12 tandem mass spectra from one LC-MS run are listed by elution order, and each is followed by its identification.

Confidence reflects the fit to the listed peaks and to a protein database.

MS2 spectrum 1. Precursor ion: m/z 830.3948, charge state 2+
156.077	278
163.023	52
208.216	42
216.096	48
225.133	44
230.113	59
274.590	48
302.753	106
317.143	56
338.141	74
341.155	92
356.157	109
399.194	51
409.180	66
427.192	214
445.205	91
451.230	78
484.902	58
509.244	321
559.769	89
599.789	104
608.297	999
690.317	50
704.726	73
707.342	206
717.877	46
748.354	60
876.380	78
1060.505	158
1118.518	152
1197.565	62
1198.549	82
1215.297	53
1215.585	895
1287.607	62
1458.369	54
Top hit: TGASGAPPQQQQPAGGAH (0.90)
Modified residues: none | Theoretical neutral mass: 1658.7761 Da | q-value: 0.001 | Source protein: VHS domain-containing protein (CHLRE_13g585100v5, A0A2K3D0P9)
Labelled peaks:
156.077	278	y1
163.023	52	n/a
208.216	42	n/a
216.096	48	internal GAS
225.133	44	n/a
230.113	59	b3
274.590	48	n/a
302.753	106	n/a
317.143	56	b4
338.141	74	n/a
341.155	92	y4
356.157	109	b5-H2O
399.194	51	n/a
409.180	66	n/a
427.192	214	b6-H2O
445.205	91	b6
451.230	78	internal PPQQ
484.902	58	n/a
509.244	321	y6
559.769	89	y11++
599.789	104	y12-NH3++
608.297	999	y12++
690.317	50	n/a
704.726	73	n/a
707.342	206	internal PPQQQQ
717.877	46	n/a
748.354	60	n/a
876.380	78	y9-NH3
1060.505	158	n/a
1118.518	152	y11
1197.565	62	n/a
1198.549	82	y12-NH3
1215.297	53	n/a
1215.585	895	y12
1287.607	62	n/a
1458.369	54	n/a

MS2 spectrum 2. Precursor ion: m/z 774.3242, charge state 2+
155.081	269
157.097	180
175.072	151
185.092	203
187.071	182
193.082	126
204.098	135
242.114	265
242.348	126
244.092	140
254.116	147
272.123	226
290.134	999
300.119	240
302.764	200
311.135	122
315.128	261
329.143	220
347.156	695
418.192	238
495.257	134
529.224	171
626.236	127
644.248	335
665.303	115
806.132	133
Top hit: ADQPDSSAADATAGPSS (0.90)
Modified residues: none | Theoretical neutral mass: 1546.6383 Da | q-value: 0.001 | Source protein: Uncharacterized protein (CHLRE_12g510034v5, A0A2K3D2L9)
Labelled peaks:
155.081	269	internal GP
157.097	180	internal PS-CO
175.072	151	y2-H2O
185.092	203	internal PS
187.071	182	b2
193.082	126	y2
204.098	135	n/a
242.114	265	internal GPS
242.348	126	n/a
244.092	140	internal DQ
254.116	147	n/a
272.123	226	y3-H2O
290.134	999	y3
300.119	240	internal PDS
302.764	200	n/a
311.135	122	n/a
315.128	261	b3
329.143	220	y4-H2O
347.156	695	y4
418.192	238	y5
495.257	134	n/a
529.224	171	internal PDSSAA
626.236	127	n/a
644.248	335	n/a
665.303	115	n/a
806.132	133	n/a

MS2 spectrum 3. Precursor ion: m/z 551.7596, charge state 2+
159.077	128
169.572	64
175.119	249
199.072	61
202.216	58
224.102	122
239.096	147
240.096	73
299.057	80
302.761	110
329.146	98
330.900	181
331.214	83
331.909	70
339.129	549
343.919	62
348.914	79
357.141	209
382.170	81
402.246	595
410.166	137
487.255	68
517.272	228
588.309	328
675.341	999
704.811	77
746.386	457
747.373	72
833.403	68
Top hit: [-17.0265]-QSASASADAGVR (0.99)
Modified residues: cyclisation to pyroglutamate on the N-terminus | Theoretical neutral mass: 1101.5051 Da | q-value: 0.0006 | Source protein: Protein kinase domain-containing protein (CHLRE_14g612000v5, A0A2K3CXA7)
Labelled peaks:
159.077	128	internal SA
169.572	64	n/a
175.119	249	y1
199.072	61	b2
202.216	58	n/a
224.102	122	n/a
239.096	147	n/a
240.096	73	n/a
299.057	80	n/a
302.761	110	n/a
329.146	98	a4
330.900	181	n/a
331.214	83	y3
331.909	70	n/a
339.129	549	b4-H2O
343.919	62	n/a
348.914	79	n/a
357.141	209	b4
382.170	81	n/a
402.246	595	y4
410.166	137	b5-H2O
487.255	68	n/a
517.272	228	y5
588.309	328	y6
675.341	999	y7
704.811	77	n/a
746.386	457	y8
747.373	72	n/a
833.403	68	y9

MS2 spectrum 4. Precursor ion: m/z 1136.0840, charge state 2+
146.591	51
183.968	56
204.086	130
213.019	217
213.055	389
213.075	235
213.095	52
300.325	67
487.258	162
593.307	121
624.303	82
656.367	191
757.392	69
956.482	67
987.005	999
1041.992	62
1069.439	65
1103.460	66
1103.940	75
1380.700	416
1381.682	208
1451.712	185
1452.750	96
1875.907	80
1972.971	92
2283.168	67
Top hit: AVQPPAQQAPQAQAQQAAPASGR (0.90)
Modified residues: none | Theoretical neutral mass: 2270.1516 Da | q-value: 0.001 | Source protein: ATP-dependent RNA helicase (CHLRE_16g661900v5, A0A2K3CTK9)
Labelled peaks:
146.591	51	n/a
183.968	56	n/a
204.086	130	n/a
213.019	217	n/a
213.055	389	n/a
213.075	235	n/a
213.095	52	n/a
300.325	67	n/a
487.258	162	y5
593.307	121	n/a
624.303	82	internal PQAQAQ
656.367	191	n/a
757.392	69	y8
956.482	67	y10
987.005	999	y20++
1041.992	62	n/a
1069.439	65	n/a
1103.460	66	n/a
1103.940	75	n/a
1380.700	416	y14
1381.682	208	n/a
1451.712	185	y15
1452.750	96	n/a
1875.907	80	y19
1972.971	92	y20
2283.168	67	n/a

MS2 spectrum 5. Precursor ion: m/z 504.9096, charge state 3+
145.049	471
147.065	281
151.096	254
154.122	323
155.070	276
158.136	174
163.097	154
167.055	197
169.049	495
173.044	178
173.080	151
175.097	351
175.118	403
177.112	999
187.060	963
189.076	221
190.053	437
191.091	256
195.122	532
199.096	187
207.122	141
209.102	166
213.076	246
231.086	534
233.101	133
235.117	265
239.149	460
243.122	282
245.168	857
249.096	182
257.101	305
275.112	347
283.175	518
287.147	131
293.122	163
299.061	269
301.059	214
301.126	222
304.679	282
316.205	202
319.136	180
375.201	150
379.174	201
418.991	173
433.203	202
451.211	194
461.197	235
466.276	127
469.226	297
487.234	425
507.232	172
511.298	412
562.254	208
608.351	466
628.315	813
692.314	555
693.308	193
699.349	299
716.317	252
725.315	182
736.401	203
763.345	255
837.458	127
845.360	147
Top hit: [+42.0106]-M[+15.9949]EATNATGAPPAAPR (0.90)
Modified residues: acetylation on the N-terminus and oxidation on M1 | Theoretical neutral mass: 1511.7038 Da | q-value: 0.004 | Source protein: Uncharacterized protein (CHLRE_02g107950v5, A8I3T1)
Labelled peaks:
145.049	471	n/a
147.065	281	n/a
151.096	254	n/a
154.122	323	n/a
155.070	276	n/a
158.136	174	n/a
163.097	154	n/a
167.055	197	n/a
169.049	495	n/a
173.044	178	n/a
173.080	151	n/a
175.097	351	n/a
175.118	403	y1
177.112	999	n/a
187.060	963	n/a
189.076	221	n/a
190.053	437	b1
191.091	256	n/a
195.122	532	n/a
199.096	187	n/a
207.122	141	n/a
209.102	166	n/a
213.076	246	n/a
231.086	534	n/a
233.101	133	n/a
235.117	265	n/a
239.149	460	n/a
243.122	282	n/a
245.168	857	n/a
249.096	182	n/a
257.101	305	n/a
275.112	347	n/a
283.175	518	n/a
287.147	131	n/a
293.122	163	n/a
299.061	269	n/a
301.059	214	n/a
301.126	222	n/a
304.679	282	y6++
316.205	202	n/a
319.136	180	n/a
375.201	150	y12+++
379.174	201	n/a
418.991	173	n/a
433.203	202	n/a
451.211	194	n/a
461.197	235	n/a
466.276	127	n/a
469.226	297	n/a
487.234	425	n/a
507.232	172	n/a
511.298	412	y5
562.254	208	n/a
608.351	466	y6
628.315	813	n/a
692.314	555	n/a
693.308	193	n/a
699.349	299	n/a
716.317	252	n/a
725.315	182	n/a
736.401	203	n/a
763.345	255	n/a
837.458	127	y9
845.360	147	n/a

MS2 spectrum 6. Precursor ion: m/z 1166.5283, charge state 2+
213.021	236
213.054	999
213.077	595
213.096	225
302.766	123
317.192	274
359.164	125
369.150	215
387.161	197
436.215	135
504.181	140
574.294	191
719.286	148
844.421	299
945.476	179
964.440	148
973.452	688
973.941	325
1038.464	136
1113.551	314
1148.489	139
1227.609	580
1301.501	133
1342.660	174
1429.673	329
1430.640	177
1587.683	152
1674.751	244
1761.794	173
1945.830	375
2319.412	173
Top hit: SGGGGAPSSSGTSDGGPATAQAAADAAR (0.90)
Modified residues: none | Theoretical neutral mass: 2331.0323 Da | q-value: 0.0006 | Source protein: Cytochrome P450 (CHLRE_08g384000v5, A0A2K3DI95)
Labelled peaks:
213.021	236	n/a
213.054	999	n/a
213.077	595	n/a
213.096	225	n/a
302.766	123	n/a
317.192	274	y3
359.164	125	a6
369.150	215	b6-H2O
387.161	197	b6
436.215	135	n/a
504.181	140	n/a
574.294	191	y6
719.286	148	n/a
844.421	299	y9
945.476	179	y10
964.440	148	y22-H2O++
973.452	688	y22++
973.941	325	n/a
1038.464	136	n/a
1113.551	314	y12
1148.489	139	n/a
1227.609	580	y14
1301.501	133	n/a
1342.660	174	y15
1429.673	329	y16
1430.640	177	n/a
1587.683	152	n/a
1674.751	244	y19
1761.794	173	y20
1945.830	375	n/a
2319.412	173	n/a

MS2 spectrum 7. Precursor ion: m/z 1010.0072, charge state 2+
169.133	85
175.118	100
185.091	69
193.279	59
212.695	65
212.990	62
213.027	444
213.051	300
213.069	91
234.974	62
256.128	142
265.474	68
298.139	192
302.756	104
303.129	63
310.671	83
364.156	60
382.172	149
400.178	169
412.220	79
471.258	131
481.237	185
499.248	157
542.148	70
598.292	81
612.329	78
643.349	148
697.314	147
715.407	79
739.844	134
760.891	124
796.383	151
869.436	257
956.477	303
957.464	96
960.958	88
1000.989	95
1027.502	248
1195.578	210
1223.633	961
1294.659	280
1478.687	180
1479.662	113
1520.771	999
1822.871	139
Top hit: VPSGSAPEAPVASPEPTAAQR (0.90)
Modified residues: none | Theoretical neutral mass: 2018.0069 Da | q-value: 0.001 | Source protein: Glucose-6-phosphate isomerase (CHLRE_03g175400v5, A8IE23)
Labelled peaks:
169.133	85	a2
175.118	100	y1
185.091	69	internal PS
193.279	59	n/a
212.695	65	n/a
212.990	62	n/a
213.027	444	n/a
213.051	300	n/a
213.069	91	n/a
234.974	62	n/a
256.128	142	internal SAP
265.474	68	n/a
298.139	192	internal APE
302.756	104	n/a
303.129	63	internal SGSA
310.671	83	n/a
364.156	60	n/a
382.172	149	n/a
400.178	169	internal PSGSA
412.220	79	n/a
471.258	131	n/a
481.237	185	b6-H2O
499.248	157	b6
542.148	70	n/a
598.292	81	n/a
612.329	78	y12++
643.349	148	y6
697.314	147	n/a
715.407	79	n/a
739.844	134	n/a
760.891	124	y15++
796.383	151	b9
869.436	257	y8
956.477	303	y9
957.464	96	n/a
960.958	88	n/a
1000.989	95	p-H2O++
1027.502	248	y10
1195.578	210	n/a
1223.633	961	y12
1294.659	280	y13
1478.687	180	n/a
1479.662	113	n/a
1520.771	999	y15
1822.871	139	y19

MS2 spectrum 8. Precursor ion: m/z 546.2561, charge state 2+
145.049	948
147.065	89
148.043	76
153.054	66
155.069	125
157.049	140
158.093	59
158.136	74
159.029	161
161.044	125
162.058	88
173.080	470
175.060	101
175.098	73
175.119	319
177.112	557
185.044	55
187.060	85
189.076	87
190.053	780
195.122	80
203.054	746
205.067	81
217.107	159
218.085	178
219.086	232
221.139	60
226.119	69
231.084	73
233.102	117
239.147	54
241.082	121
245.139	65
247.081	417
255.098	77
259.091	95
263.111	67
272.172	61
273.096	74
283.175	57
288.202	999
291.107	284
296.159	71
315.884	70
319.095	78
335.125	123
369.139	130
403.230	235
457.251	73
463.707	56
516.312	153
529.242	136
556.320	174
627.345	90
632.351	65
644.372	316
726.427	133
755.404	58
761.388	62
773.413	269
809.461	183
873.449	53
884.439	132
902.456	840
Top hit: [+42.0106]-M[+15.9949]EEQIDLR (0.99)
Modified residues: acetylation on the N-terminus and oxidation on M1 | Theoretical neutral mass: 1090.4965 Da | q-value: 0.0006 | Source protein: Uncharacterized protein (CHLRE_06g278900v5, A0A2K3DPJ7)
Labelled peaks:
145.049	948	n/a
147.065	89	n/a
148.043	76	n/a
153.054	66	n/a
155.069	125	n/a
157.049	140	n/a
158.093	59	y1-NH3
158.136	74	n/a
159.029	161	n/a
161.044	125	n/a
162.058	88	a1
173.080	470	n/a
175.060	101	n/a
175.098	73	n/a
175.119	319	y1
177.112	557	n/a
185.044	55	n/a
187.060	85	n/a
189.076	87	n/a
190.053	780	b1
195.122	80	n/a
203.054	746	n/a
205.067	81	n/a
217.107	159	n/a
218.085	178	n/a
219.086	232	n/a
221.139	60	n/a
226.119	69	n/a
231.084	73	n/a
233.102	117	n/a
239.147	54	n/a
241.082	121	n/a
245.139	65	n/a
247.081	417	n/a
255.098	77	b2-CH4SO
259.091	95	n/a
263.111	67	n/a
272.172	61	n/a
273.096	74	n/a
283.175	57	n/a
288.202	999	y2
291.107	284	n/a
296.159	71	n/a
315.884	70	n/a
319.095	78	b2
335.125	123	n/a
369.139	130	n/a
403.230	235	y3
457.251	73	n/a
463.707	56	n/a
516.312	153	y4
529.242	136	n/a
556.320	174	n/a
627.345	90	y5-NH3
632.351	65	n/a
644.372	316	y5
726.427	133	n/a
755.404	58	y6-H2O
761.388	62	n/a
773.413	269	y6
809.461	183	n/a
873.449	53	n/a
884.439	132	y7-H2O
902.456	840	y7

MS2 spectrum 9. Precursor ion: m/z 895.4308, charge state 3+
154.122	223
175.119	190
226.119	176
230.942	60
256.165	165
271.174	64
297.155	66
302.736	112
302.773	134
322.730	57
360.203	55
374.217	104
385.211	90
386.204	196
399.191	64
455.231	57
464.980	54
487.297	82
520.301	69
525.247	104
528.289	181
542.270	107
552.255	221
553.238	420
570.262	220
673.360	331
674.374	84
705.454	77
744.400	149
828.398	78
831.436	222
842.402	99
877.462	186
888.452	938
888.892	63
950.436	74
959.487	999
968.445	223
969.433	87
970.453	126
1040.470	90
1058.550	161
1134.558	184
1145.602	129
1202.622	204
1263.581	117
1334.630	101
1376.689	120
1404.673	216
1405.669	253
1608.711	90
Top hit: AGGNGGGVPATEPSTASAGSVAGSAGELQAR (0.90)
Modified residues: none | Theoretical neutral mass: 2683.2798 Da | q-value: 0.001
Labelled peaks:
154.122	223	n/a
175.119	190	y1
226.119	176	n/a
230.942	60	n/a
256.165	165	n/a
271.174	64	n/a
297.155	66	n/a
302.736	112	n/a
302.773	134	n/a
322.730	57	n/a
360.203	55	n/a
374.217	104	y3
385.211	90	n/a
386.204	196	n/a
399.191	64	internal PATE
455.231	57	n/a
464.980	54	n/a
487.297	82	y4
520.301	69	n/a
525.247	104	n/a
528.289	181	n/a
542.270	107	a8
552.255	221	b8-H2O
553.238	420	b8-NH3
570.262	220	b8
673.360	331	y6
674.374	84	n/a
705.454	77	n/a
744.400	149	y7
828.398	78	n/a
831.436	222	y8
842.402	99	n/a
877.462	186	n/a
888.452	938	y9
888.892	63	n/a
950.436	74	b12-H2O
959.487	999	y10
968.445	223	b12
969.433	87	n/a
970.453	126	n/a
1040.470	90	n/a
1058.550	161	y11
1134.558	184	n/a
1145.602	129	y12
1202.622	204	y13
1263.581	117	n/a
1334.630	101	n/a
1376.689	120	n/a
1404.673	216	n/a
1405.669	253	n/a
1608.711	90	b20-H2O

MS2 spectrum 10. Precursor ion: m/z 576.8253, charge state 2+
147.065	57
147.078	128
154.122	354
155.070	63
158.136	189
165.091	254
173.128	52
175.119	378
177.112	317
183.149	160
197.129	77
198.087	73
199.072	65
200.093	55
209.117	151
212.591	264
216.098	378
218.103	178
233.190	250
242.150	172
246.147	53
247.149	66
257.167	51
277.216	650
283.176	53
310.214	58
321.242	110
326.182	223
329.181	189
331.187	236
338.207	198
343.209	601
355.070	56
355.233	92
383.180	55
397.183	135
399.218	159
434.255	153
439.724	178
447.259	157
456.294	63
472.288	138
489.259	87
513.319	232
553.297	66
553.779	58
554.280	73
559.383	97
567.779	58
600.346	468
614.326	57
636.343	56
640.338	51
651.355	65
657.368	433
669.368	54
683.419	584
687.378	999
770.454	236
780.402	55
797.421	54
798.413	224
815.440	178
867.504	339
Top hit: [-17.0265]-QLLQSSGLPAR (0.99)
Modified residues: cyclisation to pyroglutamate on the N-terminus | Theoretical neutral mass: 1151.6299 Da | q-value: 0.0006 | Source protein: DNA repair protein RecN (CHLRE_07g347600v5, A0A2K3DL26)
Labelled peaks:
147.065	57	n/a
147.078	128	n/a
154.122	354	n/a
155.070	63	n/a
158.136	189	n/a
165.091	254	n/a
173.128	52	n/a
175.119	378	y1
177.112	317	n/a
183.149	160	n/a
197.129	77	a2
198.087	73	n/a
199.072	65	n/a
200.093	55	n/a
209.117	151	n/a
212.591	264	n/a
216.098	378	n/a
218.103	178	n/a
233.190	250	n/a
242.150	172	n/a
246.147	53	n/a
247.149	66	n/a
257.167	51	n/a
277.216	650	n/a
283.176	53	n/a
310.214	58	a3
321.242	110	n/a
326.182	223	y3-NH3
329.181	189	internal LQS
331.187	236	n/a
338.207	198	b3
343.209	601	y3
355.070	56	n/a
355.233	92	internal LLQ
383.180	55	n/a
397.183	135	n/a
399.218	159	y8-H2O++
434.255	153	n/a
439.724	178	n/a
447.259	157	n/a
456.294	63	y4
472.288	138	n/a
489.259	87	n/a
513.319	232	y5
553.297	66	b5
553.779	58	n/a
554.280	73	n/a
559.383	97	n/a
567.779	58	n/a
600.346	468	y6
614.326	57	n/a
636.343	56	n/a
640.338	51	n/a
651.355	65	n/a
657.368	433	n/a
669.368	54	y7-H2O
683.419	584	n/a
687.378	999	y7
770.454	236	n/a
780.402	55	n/a
797.421	54	y8-H2O
798.413	224	y8-NH3
815.440	178	y8
867.504	339	n/a

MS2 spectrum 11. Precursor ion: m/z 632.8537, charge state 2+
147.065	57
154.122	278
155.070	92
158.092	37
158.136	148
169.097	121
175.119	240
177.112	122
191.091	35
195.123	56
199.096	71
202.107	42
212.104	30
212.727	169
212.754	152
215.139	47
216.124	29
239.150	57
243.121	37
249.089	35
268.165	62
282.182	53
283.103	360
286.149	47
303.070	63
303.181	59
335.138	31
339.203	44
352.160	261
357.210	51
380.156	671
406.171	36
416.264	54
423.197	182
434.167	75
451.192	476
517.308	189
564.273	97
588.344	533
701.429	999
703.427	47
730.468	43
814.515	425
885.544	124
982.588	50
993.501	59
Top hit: [-17.0265]-QGNPAILATLQR (0.99)
Modified residues: cyclisation to pyroglutamate on the N-terminus | Theoretical neutral mass: 1263.6935 Da | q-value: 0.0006 | Source protein: 2-(3-amino-3-carboxypropyl)histidine synthase subunit 1 (CHLRE_09g408500v5, A0A2K3DFF8)
Labelled peaks:
147.065	57	n/a
154.122	278	n/a
155.070	92	n/a
158.092	37	y1-NH3
158.136	148	n/a
169.097	121	internal PA
175.119	240	y1
177.112	122	n/a
191.091	35	n/a
195.123	56	n/a
199.096	71	n/a
202.107	42	n/a
212.104	30	internal NP
212.727	169	n/a
212.754	152	n/a
215.139	47	internal TL
216.124	29	n/a
239.150	57	n/a
243.121	37	n/a
249.089	35	n/a
268.165	62	n/a
282.182	53	internal PAI
283.103	360	b3
286.149	47	y2-NH3
303.070	63	n/a
303.181	59	y2
335.138	31	n/a
339.203	44	n/a
352.160	261	a4
357.210	51	n/a
380.156	671	b4
406.171	36	n/a
416.264	54	y3
423.197	182	a5
434.167	75	b5-NH3
451.192	476	b5
517.308	189	y4
564.273	97	b6
588.344	533	y5
701.429	999	y6
703.427	47	n/a
730.468	43	n/a
814.515	425	y7
885.544	124	y8
982.588	50	n/a
993.501	59	n/a

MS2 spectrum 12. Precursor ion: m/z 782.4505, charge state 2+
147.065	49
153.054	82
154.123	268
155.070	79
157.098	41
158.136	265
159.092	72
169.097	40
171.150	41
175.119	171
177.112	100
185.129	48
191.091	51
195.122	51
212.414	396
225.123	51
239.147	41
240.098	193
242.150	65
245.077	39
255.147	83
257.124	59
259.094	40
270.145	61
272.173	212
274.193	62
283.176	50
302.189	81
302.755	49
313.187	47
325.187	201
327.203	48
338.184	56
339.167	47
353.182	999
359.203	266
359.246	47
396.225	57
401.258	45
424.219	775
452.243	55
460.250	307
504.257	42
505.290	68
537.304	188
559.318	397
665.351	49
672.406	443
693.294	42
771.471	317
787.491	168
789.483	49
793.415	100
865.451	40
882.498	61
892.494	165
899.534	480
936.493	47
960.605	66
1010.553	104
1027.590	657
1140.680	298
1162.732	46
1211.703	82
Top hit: [-17.0265]-QQLALQQVIVTSPR (0.99)
Modified residues: cyclisation to pyroglutamate on the N-terminus | Theoretical neutral mass: 1562.8780 Da | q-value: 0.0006 | Source protein: Uncharacterized protein (CHLRE_06g268700v5, A0A2K3DN58)
Labelled peaks:
147.065	49	n/a
153.054	82	n/a
154.123	268	n/a
155.070	79	n/a
157.098	41	n/a
158.136	265	n/a
159.092	72	n/a
169.097	40	n/a
171.150	41	n/a
175.119	171	y1
177.112	100	n/a
185.129	48	internal LA
191.091	51	n/a
195.122	51	n/a
212.414	396	n/a
225.123	51	n/a
239.147	41	n/a
240.098	193	b2
242.150	65	internal QL
245.077	39	n/a
255.147	83	y2-NH3
257.124	59	internal QQ
259.094	40	n/a
270.145	61	n/a
272.173	212	y2
274.193	62	n/a
283.176	50	n/a
302.189	81	n/a
302.755	49	n/a
313.187	47	internal QLA
325.187	201	a3
327.203	48	n/a
338.184	56	n/a
339.167	47	n/a
353.182	999	b3
359.203	266	y3
359.246	47	n/a
396.225	57	a4
401.258	45	n/a
424.219	775	b4
452.243	55	n/a
460.250	307	y4
504.257	42	n/a
505.290	68	y9-H2O++
537.304	188	b5
559.318	397	y5
665.351	49	b6
672.406	443	y6
693.294	42	n/a
771.471	317	y7
787.491	168	n/a
789.483	49	n/a
793.415	100	b7
865.451	40	n/a
882.498	61	y8-NH3
892.494	165	b8
899.534	480	y8
936.493	47	n/a
960.605	66	n/a
1010.553	104	y9-NH3
1027.590	657	y9
1140.680	298	y10
1162.732	46	n/a
1211.703	82	y11

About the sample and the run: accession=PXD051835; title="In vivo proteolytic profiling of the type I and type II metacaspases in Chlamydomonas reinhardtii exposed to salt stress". The material is from Chlamydomonas reinhardtii. The study maps in vivo protease substrates of the two metacaspases (type I and type II) of the green alga Chlamydomonas reinhardtii under standard conditions and salt stress. Wild type and each metacaspase mutant were differentially labelled at protein N-termini, mixed 1:1, and N-terminal peptides enriched, giving four mixed samples (two mutants by two conditions). Sample details: material: cells; extract: N-terminal peptides enriched by strong cation exchange; mix: wild type (light label) and metacaspase mutant (heavy label). Peptides were generated by digestion with trypsin. For these measurements the instrument was Q Exactive HF and fragmentation was done by HCD.